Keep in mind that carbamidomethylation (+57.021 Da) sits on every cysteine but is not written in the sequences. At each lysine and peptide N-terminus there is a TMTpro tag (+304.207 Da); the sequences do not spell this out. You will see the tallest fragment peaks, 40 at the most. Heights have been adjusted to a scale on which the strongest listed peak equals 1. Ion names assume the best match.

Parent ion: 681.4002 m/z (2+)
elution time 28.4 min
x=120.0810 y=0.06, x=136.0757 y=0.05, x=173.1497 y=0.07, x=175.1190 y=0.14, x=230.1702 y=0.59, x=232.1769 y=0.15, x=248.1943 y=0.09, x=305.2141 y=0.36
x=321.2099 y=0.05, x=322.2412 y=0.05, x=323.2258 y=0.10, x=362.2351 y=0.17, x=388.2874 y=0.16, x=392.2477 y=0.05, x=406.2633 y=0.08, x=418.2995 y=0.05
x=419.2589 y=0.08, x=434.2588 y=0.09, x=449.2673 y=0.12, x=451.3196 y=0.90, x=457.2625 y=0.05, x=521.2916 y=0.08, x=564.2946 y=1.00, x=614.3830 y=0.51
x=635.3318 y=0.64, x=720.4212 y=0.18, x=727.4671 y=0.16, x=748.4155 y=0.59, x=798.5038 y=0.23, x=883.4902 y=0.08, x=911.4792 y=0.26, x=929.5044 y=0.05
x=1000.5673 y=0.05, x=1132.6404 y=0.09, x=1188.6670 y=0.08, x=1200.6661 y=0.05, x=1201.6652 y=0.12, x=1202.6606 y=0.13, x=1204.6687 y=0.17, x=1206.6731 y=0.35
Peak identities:
136.0757,immonium Y
305.2141,whole tag
362.2351,b1
449.2673,b2
451.3196,y1
564.2946,b3
614.3830,y2
635.3318,b4
720.4212,a5
727.4671,y3
748.4155,b5
798.5038,y4
911.4792,b6
1000.5673,y6
Proposed peptide: GSDALYK
Confidence: very high
Lower-ranked matches: n/a
Modified residues: only the fixed ones; Formula: C49[13C]14H102N10[15N]4O18; Mass error: +0.8 ppm; Share of listed intensity explained: 63%; Bond coverage: 6 of 6; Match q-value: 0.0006; Order taken from the database: none

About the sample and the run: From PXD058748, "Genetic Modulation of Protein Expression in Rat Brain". The sample was sourced from Rattus norvegicus. Experimental condition: material: whole brain. Enzyme: trypsin. Peptides were fragmented with HCD and the spectra were recorded on Orbitrap Fusion.